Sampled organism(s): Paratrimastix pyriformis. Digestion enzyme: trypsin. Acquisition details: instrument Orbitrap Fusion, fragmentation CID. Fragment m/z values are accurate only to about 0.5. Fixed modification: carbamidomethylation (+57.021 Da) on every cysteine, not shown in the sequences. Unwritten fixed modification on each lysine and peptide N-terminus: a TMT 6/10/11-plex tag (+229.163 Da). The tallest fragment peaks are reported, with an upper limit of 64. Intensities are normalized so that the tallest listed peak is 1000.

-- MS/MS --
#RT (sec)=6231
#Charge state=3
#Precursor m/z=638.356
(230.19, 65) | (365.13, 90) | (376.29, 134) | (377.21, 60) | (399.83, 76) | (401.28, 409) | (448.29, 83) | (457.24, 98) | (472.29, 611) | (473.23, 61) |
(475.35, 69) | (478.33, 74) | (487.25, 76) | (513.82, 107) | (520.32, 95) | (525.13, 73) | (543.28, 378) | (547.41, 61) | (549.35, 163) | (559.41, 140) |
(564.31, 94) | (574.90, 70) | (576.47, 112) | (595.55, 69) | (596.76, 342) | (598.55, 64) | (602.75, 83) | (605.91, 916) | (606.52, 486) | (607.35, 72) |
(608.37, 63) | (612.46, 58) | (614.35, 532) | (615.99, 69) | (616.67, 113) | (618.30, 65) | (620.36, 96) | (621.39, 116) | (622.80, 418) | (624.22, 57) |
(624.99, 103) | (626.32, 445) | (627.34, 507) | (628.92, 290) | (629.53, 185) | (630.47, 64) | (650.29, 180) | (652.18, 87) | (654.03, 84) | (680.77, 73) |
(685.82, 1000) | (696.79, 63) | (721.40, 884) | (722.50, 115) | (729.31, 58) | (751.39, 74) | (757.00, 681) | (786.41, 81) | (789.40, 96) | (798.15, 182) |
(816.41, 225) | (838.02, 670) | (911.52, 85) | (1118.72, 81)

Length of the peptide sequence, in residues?
17 residues in total.

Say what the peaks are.
401.28 → y3
457.24 → b7++
472.29 → y4
473.23 → y4 13C
513.82 → b8++
543.28 → y5
549.35 → y11++
564.31 → b9++
605.91 → b10-H2O++
614.35 → y6
650.29 → b11++
685.82 → y14++ or b12++
721.40 → b13++
729.31 → b5
757.00 → b14++
786.41 → y8
816.41 → b6

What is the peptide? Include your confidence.
TLVDASPLTTAAAAPER
Match probability: 99%

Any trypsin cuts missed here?
No missed sites.

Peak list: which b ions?
b5, b6, b7, b8, b9, b11, b13 and b14.

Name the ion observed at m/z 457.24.
The annotation at m/z 457.24 is b7++, which stands for the first 7 residues (TLVDASP), charge 2+.